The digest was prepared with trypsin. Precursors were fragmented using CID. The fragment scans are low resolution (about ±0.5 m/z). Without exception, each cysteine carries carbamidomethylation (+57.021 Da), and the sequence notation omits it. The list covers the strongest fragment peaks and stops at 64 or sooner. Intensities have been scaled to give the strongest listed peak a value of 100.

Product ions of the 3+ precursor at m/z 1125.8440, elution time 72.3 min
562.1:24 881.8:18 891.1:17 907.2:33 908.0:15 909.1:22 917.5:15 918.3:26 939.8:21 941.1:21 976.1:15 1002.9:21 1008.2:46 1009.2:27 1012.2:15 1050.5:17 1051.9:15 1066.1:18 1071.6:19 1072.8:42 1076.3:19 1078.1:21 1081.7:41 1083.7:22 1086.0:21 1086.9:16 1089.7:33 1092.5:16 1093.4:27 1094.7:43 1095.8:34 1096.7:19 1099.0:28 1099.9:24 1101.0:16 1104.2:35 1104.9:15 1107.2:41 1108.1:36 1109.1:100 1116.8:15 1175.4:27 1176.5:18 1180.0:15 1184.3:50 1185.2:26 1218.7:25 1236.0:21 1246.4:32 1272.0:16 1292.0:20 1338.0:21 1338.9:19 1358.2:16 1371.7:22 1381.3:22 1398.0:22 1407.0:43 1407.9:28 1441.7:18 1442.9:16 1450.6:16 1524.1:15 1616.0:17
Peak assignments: y5 (562.1) | y8 +DMV (907.2) | y9 +T (1008.2) | y10 +V (1107.2) | y20^2 (976.1) | b16^2 (891.1) | b20^2 (1099.0) | b22^2 +AV (1184.3) | b24^2 +TD (1292.0) | b26^2 +MV (1407.0) | b27^2 +S (1450.6) | b10-17 (1246.4) | b16-18^2 (881.8) | b20-18^2 (1089.7) | b26-18^2 (1398.0) | y8 iso1 (908.0) | y9 iso1 (1009.2) | y10 iso1 (1108.1)
Leading candidate: IHYMAPNIYCCGAGTAADTEAVTDMVSSQLK at M+1
Probability correct: 70%
Alternative assignments: other, 30%
Precursor neutral mass: 3374.510 Da (M+1 peak)